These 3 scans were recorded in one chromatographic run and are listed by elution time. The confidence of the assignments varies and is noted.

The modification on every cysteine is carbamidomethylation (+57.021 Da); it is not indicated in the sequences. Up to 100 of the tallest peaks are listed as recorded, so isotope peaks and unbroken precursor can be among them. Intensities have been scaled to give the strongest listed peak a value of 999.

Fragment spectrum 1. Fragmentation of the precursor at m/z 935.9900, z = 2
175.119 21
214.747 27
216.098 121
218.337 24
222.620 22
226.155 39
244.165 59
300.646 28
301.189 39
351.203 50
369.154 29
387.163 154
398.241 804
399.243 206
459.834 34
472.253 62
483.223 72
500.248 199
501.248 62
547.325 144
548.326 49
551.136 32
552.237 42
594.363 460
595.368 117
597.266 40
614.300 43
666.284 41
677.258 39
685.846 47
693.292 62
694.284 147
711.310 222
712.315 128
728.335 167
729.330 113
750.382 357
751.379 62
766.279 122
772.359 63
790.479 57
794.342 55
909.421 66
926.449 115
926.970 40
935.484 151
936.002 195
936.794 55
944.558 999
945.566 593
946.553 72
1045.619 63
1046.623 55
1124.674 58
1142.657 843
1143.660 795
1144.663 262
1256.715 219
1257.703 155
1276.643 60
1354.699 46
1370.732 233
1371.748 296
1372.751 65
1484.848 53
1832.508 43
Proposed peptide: SQGNINNPTPGPVPVPGPK isolated at M+1 [0.55]; or SQGNINN(+0.98)PTPGPVPVPGPK [0.30]
Organism: Homo sapiens
Precursor neutral mass: 1869.965 Da (M+1 peak)
Fragment ions (best match): 944.558 y10; 1142.657 y12; 398.241 y4; 1143.660 y12 isotope; 945.566 y10 isotope; 594.363 y6; 1144.663 y12 2nd isotope; 1370.732 y14; 711.310 b7-NH3; 1256.715 y13; 399.243 y4 isotope; 500.248 b5; 728.335 b7; 387.163 b4; 547.325 int(PGPVPV); 712.315 b7-NH3 isotope; 216.098 b2; 595.368 y6 isotope; 926.449 b9; 483.223 b5-NH3; 909.421 b9-NH3; 1045.619 y11; 501.248 b5 isotope; 472.253 a5; 1276.643 b13; 244.165 y2; 790.479 y8; 1046.623 y11 isotope; 351.203 int(PGPV); 548.326 int(PGPVPV) isotope; 614.300 b6; 597.266 b6-NH3; 926.970 prec-NH3(2+); 301.189 y3; 226.155 y2-H2O; 369.154 b4-H2O

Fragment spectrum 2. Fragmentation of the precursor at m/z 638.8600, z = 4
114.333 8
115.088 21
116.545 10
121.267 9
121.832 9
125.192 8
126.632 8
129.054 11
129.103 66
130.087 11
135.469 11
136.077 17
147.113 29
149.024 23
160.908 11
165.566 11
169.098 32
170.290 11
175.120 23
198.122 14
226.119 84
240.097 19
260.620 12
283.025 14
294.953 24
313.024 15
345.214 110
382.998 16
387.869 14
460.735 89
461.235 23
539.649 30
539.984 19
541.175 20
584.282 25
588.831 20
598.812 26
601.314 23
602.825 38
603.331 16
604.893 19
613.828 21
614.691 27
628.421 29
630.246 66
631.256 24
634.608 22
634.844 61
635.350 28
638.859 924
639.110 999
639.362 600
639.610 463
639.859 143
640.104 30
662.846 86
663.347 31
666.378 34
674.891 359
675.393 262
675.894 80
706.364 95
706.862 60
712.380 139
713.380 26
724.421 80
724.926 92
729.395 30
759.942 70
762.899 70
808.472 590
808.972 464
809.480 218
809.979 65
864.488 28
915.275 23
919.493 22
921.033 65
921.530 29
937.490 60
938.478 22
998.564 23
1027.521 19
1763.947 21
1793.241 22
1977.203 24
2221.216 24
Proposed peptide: (-17.03)-QTQRSKPQPAVPPRPSADLILNR [0.90]
Elemental formula: C111H186N36O33
Backbone bonds with an ion: 9 of 22
Precursor neutral mass: 2551.411 Da
Stretches of unproven order: Q1-S5, P7-Q8, P12-R14, P15-D18, L19-N22
Fragment ions: 639.110 prec(4+) isotope; 638.859 prec(4+); 639.362 prec(4+) 2nd isotope; 808.472 y15(2+); 808.972 y15(2+) isotope; 639.610 prec(4+) 3rd isotope; 674.891 y12(2+); 675.393 y12(2+) isotope; 809.480 y15(2+) 2nd isotope; 712.380 b6; 724.926 y13(2+) isotope; 460.735 b8-NH3(2+); 226.119 int(PQ); 675.894 y12(2+) 2nd isotope; 724.421 y13(2+); 759.942 y14(2+); 921.033 y17(2+); 809.979 y15(2+) 3rd isotope; 937.490 b8; 602.825 b11(2+); 666.378 y12-NH3(2+); 169.098 int(PA); 628.421 y5; 921.530 y17(2+) isotope; 713.380 b6 isotope; 584.282 b5; 998.564 y9; 461.235 b8-NH3(2+) isotope; 175.120 y1; 634.608 prec-NH3(4+); 919.493 b8-H2O; 603.331 b11(2+) isotope

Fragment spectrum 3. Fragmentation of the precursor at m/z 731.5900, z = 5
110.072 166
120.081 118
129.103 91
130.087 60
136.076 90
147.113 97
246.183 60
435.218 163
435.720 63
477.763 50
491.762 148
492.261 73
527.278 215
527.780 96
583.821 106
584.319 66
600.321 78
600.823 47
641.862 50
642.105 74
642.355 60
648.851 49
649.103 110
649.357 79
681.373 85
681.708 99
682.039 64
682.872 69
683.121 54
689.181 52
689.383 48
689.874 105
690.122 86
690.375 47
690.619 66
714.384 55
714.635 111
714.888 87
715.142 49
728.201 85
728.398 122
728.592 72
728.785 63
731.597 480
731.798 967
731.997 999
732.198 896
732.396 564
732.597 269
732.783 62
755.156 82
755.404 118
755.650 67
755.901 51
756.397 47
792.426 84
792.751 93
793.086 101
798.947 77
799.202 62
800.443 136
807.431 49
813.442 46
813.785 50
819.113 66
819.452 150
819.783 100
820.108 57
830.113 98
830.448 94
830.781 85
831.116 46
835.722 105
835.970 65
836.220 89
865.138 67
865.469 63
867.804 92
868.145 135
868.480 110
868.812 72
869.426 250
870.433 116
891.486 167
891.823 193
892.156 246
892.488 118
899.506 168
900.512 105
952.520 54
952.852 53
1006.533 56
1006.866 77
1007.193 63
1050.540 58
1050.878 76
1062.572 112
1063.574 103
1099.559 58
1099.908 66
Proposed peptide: (+42.01)-GDTFIRHIALLGFEKRFVPSQHYVYMFLVK [0.90]
Elemental formula: C175H261N43O41S
Backbone bonds with an ion: 13 of 29
Organism: Homo sapiens
Precursor neutral mass: 3652.914 Da
Stretches of unproven order: G1-H7, G12-E14, K15-Q21, M26-L28
Fragment ions: 731.997 prec(5+) 2nd isotope; 731.798 prec(5+) isotope; 732.198 prec(5+) 3rd isotope; 731.597 prec(5+); 869.426 b7; 892.156 y22(3+) 2nd isotope; 527.278 b9(2+); 891.823 y22(3+) isotope; 899.506 y7; 891.486 y22(3+); 110.072 imm(H); 435.218 b7(2+); 819.452 b21(3+) isotope; 491.762 b8(2+); 800.443 y6; 868.145 y21(3+) isotope; 728.398 prec-NH3(5+) isotope; 120.081 imm(F); 892.488 y22(3+) 3rd isotope; 870.433 b7 isotope; 1062.572 y8; 868.480 y21(3+) 2nd isotope; 583.821 b10(2+); 900.512 y7 isotope; 1063.574 y8 isotope; 819.783 b21(3+) 2nd isotope; 681.708 y16(3+) isotope; 830.113 y20(3+); 147.113 y1; 527.780 b9(2+) isotope; 830.448 y20(3+) isotope; 867.804 y21(3+); 129.103 y1-H2O; 136.076 imm(Y); 830.781 y20(3+) 2nd isotope; 681.373 y16(3+); 728.201 prec-NH3(5+); 792.426 y19(3+); 600.321 y9(2+); 1006.866 b25(3+) isotope; 492.261 b8(2+) isotope; 868.812 y21(3+) 3rd isotope; 584.319 b10(2+) isotope; 819.113 b21(3+); 682.039 y16(3+) 2nd isotope; 1007.193 b25(3+) 2nd isotope; 435.720 b7(2+) isotope; 130.087 y1-NH3; 246.183 y2; 1006.533 b25(3+); 600.823 y9(2+) isotope; 831.116 y20(3+) 3rd isotope

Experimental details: Sampled organism(s): Homo sapiens. The digestion used trypsin. MS/MS fragmentation: HCD.